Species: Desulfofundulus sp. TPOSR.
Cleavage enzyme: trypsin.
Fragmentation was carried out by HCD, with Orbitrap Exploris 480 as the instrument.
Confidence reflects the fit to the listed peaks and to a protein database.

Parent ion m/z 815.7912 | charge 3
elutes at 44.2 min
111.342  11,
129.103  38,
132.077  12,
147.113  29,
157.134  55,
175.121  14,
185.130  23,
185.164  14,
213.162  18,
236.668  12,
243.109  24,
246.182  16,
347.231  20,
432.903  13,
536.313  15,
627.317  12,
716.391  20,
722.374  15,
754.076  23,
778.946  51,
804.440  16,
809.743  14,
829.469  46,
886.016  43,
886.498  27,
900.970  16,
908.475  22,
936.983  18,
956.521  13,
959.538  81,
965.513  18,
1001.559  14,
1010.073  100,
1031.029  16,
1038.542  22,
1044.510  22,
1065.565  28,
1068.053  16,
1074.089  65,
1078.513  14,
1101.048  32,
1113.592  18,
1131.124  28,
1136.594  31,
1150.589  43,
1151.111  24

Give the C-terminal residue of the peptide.
Residue: lysine (K).

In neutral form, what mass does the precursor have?
The neutral mass is 2444.352 Da, from (m/z − 1.00728) × 3.

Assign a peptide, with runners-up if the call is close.
#1 ALNQTFITPLEREDIMLLTVK, probability 99%

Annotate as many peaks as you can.
129.103	y1-H2O+
147.113	y1+
157.134	a2+
185.130	b2+
243.109	int NQ
246.182	y2+
347.231	y3+
778.946	y13++
829.469	y14++
886.016	y15++
936.983	b16++
959.538	y16++
1001.559	y17-NH3++
1010.073	y17++
1074.089	y18++
1131.124	y19++

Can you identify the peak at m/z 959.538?
m/z 959.538: y16++, the last 16 residues (FITPLEREDIMLLTVK), charge 2+.